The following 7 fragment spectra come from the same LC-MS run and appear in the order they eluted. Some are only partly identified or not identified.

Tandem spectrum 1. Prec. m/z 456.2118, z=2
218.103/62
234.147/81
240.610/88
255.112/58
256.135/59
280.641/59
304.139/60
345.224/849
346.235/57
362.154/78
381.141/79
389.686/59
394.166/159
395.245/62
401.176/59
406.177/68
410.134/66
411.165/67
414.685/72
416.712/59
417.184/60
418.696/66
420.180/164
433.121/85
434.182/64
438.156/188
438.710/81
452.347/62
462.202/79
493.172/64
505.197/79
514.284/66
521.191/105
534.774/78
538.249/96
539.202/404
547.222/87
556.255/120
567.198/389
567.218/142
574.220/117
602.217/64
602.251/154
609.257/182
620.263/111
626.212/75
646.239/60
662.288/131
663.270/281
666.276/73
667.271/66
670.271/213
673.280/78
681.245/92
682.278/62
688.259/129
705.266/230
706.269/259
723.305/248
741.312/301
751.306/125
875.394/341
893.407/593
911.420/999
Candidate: GIADGEVAR with an aluminium ion in place of three protons (+23.958 Da); the site is not settled 90%
Organism: Caulobacter vibrioides
Fragment matches: p at 911.420 | y3 at 345.224 | a6 at 539.202 | b6 at 567.198 | y7 at 741.312 | y7-H2O at 723.305 | y6 at 670.271 | b5 at 438.156 | y7-H2O(2+) at 362.154 | b7 at 666.276 | y8-H2O(2+) at 418.696

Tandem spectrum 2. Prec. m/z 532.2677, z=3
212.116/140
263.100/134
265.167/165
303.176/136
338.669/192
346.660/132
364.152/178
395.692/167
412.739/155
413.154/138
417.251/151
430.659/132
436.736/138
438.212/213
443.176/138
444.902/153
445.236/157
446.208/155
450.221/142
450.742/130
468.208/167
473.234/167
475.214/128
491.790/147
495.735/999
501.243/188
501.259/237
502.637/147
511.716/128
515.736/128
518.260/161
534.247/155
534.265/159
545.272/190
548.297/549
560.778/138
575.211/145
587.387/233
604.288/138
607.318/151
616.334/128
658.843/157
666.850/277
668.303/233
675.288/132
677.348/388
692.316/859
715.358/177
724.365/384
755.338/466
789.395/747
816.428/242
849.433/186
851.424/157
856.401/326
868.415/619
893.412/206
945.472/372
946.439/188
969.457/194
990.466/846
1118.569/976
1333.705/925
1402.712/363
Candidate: FDTIKPSEEMK[Carbamidomethyl]GR 70%
Fragment matches: y8(2+) at 495.735 | y9 at 1118.569 | y8 at 990.466 | y4 at 548.297 | y5 at 677.348 | y12(2+) at 724.365 | y11(2+) at 666.850 | y7-H2O(2+) at 438.212 | y7 at 893.412 | b3 at 364.152 | y12-H2O(2+) at 715.358 | y11(3+) iso1 at 445.236 | internal EMK[Carbamidomethyl] at 446.208 | y11(3+) at 444.902 | y3 at 417.251 | y10-H2O(2+) at 607.318 | internal PSEE at 443.176 | b2 at 263.100 | b9-NH3(2+) at 515.736 | y10(2+) at 616.334

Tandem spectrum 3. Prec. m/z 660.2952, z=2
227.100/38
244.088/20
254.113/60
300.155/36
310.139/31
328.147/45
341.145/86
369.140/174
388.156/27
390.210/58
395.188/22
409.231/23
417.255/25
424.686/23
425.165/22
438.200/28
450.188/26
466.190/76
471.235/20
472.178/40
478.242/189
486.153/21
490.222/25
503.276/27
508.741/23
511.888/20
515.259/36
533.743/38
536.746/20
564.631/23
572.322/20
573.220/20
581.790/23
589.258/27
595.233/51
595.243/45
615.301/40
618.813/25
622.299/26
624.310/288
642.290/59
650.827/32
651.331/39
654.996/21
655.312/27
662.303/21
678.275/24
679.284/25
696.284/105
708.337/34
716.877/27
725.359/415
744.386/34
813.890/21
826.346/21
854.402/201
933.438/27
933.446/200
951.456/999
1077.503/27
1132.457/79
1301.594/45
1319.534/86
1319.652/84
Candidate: VN[Ammonia-loss]GDPETFSSQR 70%
Fragment matches: y8 at 951.456 | y6 at 725.359 | y5 at 624.310 | y7 at 854.402 | y8-H2O at 933.446 | b4 at 369.140 | b7 at 696.284 | a4 at 341.145 | b5 at 466.190 | b3 at 254.113 | y3 at 390.210 | b6 at 595.233 | internal PE at 227.100 | y9(2+) at 533.743 | y6-NH3 at 708.337 | a5 at 438.200 | b7-H2O at 678.275

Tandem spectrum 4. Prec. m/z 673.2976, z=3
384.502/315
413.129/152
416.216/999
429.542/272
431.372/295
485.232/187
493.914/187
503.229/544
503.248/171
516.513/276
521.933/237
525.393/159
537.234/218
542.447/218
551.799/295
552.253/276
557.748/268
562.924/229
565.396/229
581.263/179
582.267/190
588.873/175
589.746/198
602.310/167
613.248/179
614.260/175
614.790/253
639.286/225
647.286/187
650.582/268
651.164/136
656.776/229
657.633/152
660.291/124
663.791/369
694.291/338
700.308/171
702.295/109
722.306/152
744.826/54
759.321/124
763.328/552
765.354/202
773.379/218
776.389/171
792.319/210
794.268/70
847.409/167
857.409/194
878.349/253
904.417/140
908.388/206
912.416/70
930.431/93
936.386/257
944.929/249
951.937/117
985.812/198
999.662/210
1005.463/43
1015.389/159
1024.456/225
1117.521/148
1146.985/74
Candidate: MDRDIC[Carbamidomethyl]ITN[Ammonia-loss]GPC[Carbamidomethyl]VSPDGK 35%
Fragment matches: y4 at 416.216 | b8(2+) at 503.229 | y13(2+) at 694.291 | y11(2+) at 557.748 | b17(2+) at 936.386 | y5-H2O at 485.232 | b5-NH3 at 614.260 | y5 at 503.248 | y6 at 602.310 | b7 at 904.417 | b8 at 1005.463

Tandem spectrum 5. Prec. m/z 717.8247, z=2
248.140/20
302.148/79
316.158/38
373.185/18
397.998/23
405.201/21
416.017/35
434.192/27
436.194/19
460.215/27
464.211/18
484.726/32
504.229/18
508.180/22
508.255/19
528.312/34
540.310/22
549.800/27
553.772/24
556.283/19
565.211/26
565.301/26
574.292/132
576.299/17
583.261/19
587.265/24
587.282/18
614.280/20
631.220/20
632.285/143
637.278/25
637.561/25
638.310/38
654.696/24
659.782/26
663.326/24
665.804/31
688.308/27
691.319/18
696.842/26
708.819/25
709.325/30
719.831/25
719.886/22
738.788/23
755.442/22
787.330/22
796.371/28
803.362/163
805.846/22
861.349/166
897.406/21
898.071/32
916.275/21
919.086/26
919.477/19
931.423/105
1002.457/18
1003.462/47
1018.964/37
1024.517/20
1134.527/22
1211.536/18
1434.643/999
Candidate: PGFMAQGGDPSGTGR 90%
Intensity explained: 63%; Organism: Caulobacter vibrioides
Fragment matches: p at 1434.643 | b9 at 861.349 | y9 at 803.362 | b6 at 632.285 | y6 at 574.292 | y10 at 931.423 | b3 at 302.148 | y3-NH3 at 316.158 | p-H2O(2+) iso1 at 709.325 | y5-NH3 at 460.215 | p-H2O(2+) at 708.819 | b6-H2O at 614.280 | y6-H2O at 556.283 | y4-NH3 at 373.185 | b5 at 504.229 | y11 at 1002.457

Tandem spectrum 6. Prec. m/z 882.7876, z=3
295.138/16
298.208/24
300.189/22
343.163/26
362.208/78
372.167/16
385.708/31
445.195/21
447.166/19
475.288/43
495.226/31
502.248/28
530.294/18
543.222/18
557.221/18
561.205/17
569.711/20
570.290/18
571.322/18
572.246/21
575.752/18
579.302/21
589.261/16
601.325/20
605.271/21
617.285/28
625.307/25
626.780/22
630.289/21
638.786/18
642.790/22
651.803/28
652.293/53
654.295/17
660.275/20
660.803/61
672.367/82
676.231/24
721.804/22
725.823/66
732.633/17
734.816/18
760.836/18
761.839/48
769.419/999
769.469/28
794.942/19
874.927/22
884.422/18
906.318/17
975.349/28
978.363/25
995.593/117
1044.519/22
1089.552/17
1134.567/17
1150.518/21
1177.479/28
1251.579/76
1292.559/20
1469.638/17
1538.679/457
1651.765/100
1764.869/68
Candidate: YVVISC[Carbamidomethyl]GNQETSEALLIPAANPTAK 90%
Intensity explained: 63%; Organism: Caulobacter vibrioides
Fragment matches: y8 at 769.419 | b14 at 1538.679 | y10 at 995.593 | b15 at 1651.765 | y7 at 672.367 | b3 at 362.208 | b11 at 1251.579 | b16 at 1764.869 | b4 at 475.288 | b10 at 1150.518 | y6 at 601.325 | y5 at 530.294 | y22-NH3(2+) at 1134.567

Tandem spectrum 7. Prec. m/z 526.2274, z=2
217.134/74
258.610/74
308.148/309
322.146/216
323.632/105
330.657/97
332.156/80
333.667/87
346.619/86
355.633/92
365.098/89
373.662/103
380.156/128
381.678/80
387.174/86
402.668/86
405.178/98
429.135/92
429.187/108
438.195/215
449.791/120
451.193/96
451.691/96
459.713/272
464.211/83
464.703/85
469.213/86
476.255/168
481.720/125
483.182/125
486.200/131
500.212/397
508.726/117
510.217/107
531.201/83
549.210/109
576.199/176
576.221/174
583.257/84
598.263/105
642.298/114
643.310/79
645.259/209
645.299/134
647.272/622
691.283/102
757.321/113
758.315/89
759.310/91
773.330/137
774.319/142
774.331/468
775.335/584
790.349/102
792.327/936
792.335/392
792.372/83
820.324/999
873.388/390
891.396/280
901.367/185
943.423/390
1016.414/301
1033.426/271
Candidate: unassigned

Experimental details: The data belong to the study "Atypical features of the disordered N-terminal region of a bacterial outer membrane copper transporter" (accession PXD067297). The sample is from Caulobacter vibrioides NA1000. Proteolysis was carried out with trypsin. Spectra from timsTOF Pro.